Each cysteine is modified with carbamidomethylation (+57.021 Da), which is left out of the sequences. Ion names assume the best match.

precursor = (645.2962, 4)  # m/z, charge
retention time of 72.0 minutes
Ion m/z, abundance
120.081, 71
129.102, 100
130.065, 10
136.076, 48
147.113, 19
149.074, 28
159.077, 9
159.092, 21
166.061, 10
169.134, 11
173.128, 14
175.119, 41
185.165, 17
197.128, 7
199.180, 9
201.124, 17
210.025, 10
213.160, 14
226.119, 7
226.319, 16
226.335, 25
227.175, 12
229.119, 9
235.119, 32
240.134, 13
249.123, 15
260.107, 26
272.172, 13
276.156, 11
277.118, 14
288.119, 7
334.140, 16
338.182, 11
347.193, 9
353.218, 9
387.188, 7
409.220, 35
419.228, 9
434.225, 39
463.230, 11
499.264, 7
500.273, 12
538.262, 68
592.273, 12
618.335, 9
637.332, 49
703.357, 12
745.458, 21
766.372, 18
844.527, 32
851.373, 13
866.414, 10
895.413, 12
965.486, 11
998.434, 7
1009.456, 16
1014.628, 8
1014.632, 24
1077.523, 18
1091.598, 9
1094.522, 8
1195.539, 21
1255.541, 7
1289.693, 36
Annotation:
- y1, 175.119
- y2, 338.182
- y3, 409.220
- y4, 538.262
- y5, 637.332
- y6, 766.372
- y7, 895.413
- y8, 1009.456
- y9, 1195.539
- b2, 260.107
- b7, 851.373
- b8, 998.434
- b10, 1255.541
- int. PHLD, 463.230
- int. PHLDE, 592.273
- F immonium, 120.081
- Y immonium, 136.076
- W immonium, 159.092
Best hit: MQPHLDEFQEKWNEEVEAYR
Estimated probability: 0.99
Also possible: nothing close
PTMs: none | Theoretical neutral mass: 2577.1594 Da | Error: -1.5 ppm | Matched intensity: 39% | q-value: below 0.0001 | Protein: Apolipoprotein A-I (Apoa1, P04639) | Taxon: Rattus norvegicus | Neutral mass: 2577.156 Da

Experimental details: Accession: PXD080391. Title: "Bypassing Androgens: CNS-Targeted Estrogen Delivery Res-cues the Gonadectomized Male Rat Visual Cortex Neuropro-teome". The biological source of the sample is Rattus norvegicus. Conditions of this sample: strain: Brown Norway; material: visual cortex; treatment: orchiectomy. The proteins were cleaved with trypsin. For these measurements the instrument was Orbitrap Exploris 480.